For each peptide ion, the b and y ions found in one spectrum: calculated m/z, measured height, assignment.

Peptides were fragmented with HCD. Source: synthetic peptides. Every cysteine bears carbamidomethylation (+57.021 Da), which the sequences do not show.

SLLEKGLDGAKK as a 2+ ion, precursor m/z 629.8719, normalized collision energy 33
MZ=147.1128 h=42 annotation=y1;
MZ=201.1234 h=99 annotation=b2;
MZ=275.2078 h=23 annotation=y2;
MZ=314.2074 h=34 annotation=b3;
MZ=346.2449 h=4 annotation=y3;
MZ=371.2289 h=4 annotation=b7(2+);
MZ=403.2664 h=46 annotation=y4;
MZ=408.7505 h=18 annotation=y8(2+);
MZ=443.2500 h=13 annotation=b4;
MZ=473.2718 h=8 annotation=y9(2+);
MZ=518.2933 h=16 annotation=y5;
MZ=529.8138 h=53 annotation=y10(2+);
MZ=586.3559 h=12 annotation=y11(2+);
MZ=628.3665 h=10 annotation=b6;
MZ=631.3774 h=9 annotation=y6;
MZ=688.3988 h=100 annotation=y7;
MZ=741.4505 h=7 annotation=b7;
MZ=816.4938 h=74 annotation=y8;
MZ=856.4775 h=14 annotation=b8;
MZ=913.4989 h=7 annotation=b9;
MZ=945.5364 h=62 annotation=y9;
MZ=984.5360 h=11 annotation=b10;
MZ=1058.6205 h=42 annotation=y10;
MZ=1112.6310 h=7 annotation=b11

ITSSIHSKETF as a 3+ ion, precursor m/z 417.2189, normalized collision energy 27
MZ=166.0863 h=25 annotation=y1;
MZ=215.1390 h=8 annotation=b2;
MZ=267.1339 h=15 annotation=y2;
MZ=374.6848 h=14 annotation=y6(2+);
MZ=389.2031 h=1 annotation=b4;
MZ=431.2269 h=9 annotation=y7(2+);
MZ=474.7429 h=14 annotation=y8(2+);
MZ=518.2589 h=50 annotation=y9(2+);
MZ=524.2715 h=4 annotation=y4;
MZ=568.7828 h=100 annotation=y10(2+);
MZ=611.3035 h=18 annotation=y5;
MZ=748.3624 h=26 annotation=y6;
MZ=861.4465 h=4 annotation=y7;
MZ=948.4785 h=6 annotation=y8;
MZ=1035.5105 h=1 annotation=y9

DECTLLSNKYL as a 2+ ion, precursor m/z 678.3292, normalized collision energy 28
MZ=132.1019 h=66 annotation=y1;
MZ=245.0768 h=70 annotation=b2;
MZ=295.1652 h=63 annotation=y2;
MZ=405.1075 h=52 annotation=b3;
MZ=423.2602 h=36 annotation=y3;
MZ=506.1552 h=32 annotation=b4;
MZ=537.3031 h=17 annotation=y4;
MZ=619.2392 h=42 annotation=b5;
MZ=624.3351 h=100 annotation=y5;
MZ=732.3232 h=38 annotation=b6;
MZ=737.4192 h=90 annotation=y6;
MZ=819.3553 h=14 annotation=b7;
MZ=850.5033 h=37 annotation=y7;
MZ=951.5510 h=38 annotation=y8;
MZ=1061.4932 h=13 annotation=b9;
MZ=1111.5817 h=26 annotation=y9;
MZ=1224.5565 h=27 annotation=b10